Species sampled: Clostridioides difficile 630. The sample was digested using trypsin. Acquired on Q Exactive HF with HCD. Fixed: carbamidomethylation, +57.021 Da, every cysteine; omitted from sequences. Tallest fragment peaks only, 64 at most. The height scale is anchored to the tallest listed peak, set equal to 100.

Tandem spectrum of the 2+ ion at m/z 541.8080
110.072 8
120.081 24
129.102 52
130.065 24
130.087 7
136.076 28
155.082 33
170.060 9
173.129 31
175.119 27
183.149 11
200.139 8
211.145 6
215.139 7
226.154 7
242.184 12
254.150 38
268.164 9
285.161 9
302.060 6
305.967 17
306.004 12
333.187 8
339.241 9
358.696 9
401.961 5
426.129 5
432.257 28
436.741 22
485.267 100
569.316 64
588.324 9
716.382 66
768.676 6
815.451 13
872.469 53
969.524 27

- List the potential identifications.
  LPGVFHVSAR
How sure: confident

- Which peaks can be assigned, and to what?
  - y1, 175.119
- y3, 333.187
- y4, 432.257
- y5, 569.316
- y5^2, 285.161
- y6, 716.382
- y6^2, 358.696
- y7, 815.451
- y8, 872.469
- y8^2, 436.741
- y9, 969.524
- y9^2, 485.267
- b2, 211.145
- b3, 268.164
- a2, 183.149
- internal PG, 155.082
- internal PGV, 254.150
- imm(H), 110.072
- imm(F), 120.081

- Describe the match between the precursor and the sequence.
  The calculated value is m/z 541.8089, and the resulting error is -1.7 ppm.